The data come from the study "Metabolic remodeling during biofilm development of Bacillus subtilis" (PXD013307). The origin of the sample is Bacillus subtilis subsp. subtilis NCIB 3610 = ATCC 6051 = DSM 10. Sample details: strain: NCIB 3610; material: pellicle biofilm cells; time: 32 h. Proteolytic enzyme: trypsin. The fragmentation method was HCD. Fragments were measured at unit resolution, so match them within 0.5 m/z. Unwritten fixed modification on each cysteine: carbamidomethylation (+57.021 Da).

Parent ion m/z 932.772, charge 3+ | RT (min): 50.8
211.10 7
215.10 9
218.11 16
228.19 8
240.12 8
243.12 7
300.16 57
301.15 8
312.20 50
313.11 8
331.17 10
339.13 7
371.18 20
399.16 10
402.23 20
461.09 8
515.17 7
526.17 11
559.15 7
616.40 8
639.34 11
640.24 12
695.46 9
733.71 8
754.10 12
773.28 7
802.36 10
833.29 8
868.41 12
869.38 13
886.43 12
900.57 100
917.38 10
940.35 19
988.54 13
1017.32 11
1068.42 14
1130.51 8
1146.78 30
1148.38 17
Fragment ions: a2 (215.10) | b2 (243.12) | y2 (312.20) | y4 (526.17) | y5 (639.34) | y11^2 (640.24) | b6 (773.28) | y7 (869.38) | b7 (886.43) | y8 (940.35) | b8 (1017.32) | y9 (1068.42) | b9 (1148.38)
Candidate: ELDDYHLMMIEQPLQADDIVDHR
Confidence in the match: secure
Mods: none; Theoretical neutral mass: 2795.2895 Da; Explained intensity: 31%; Protein: o-succinylbenzoate synthase (menC, O34514); Location: 204-226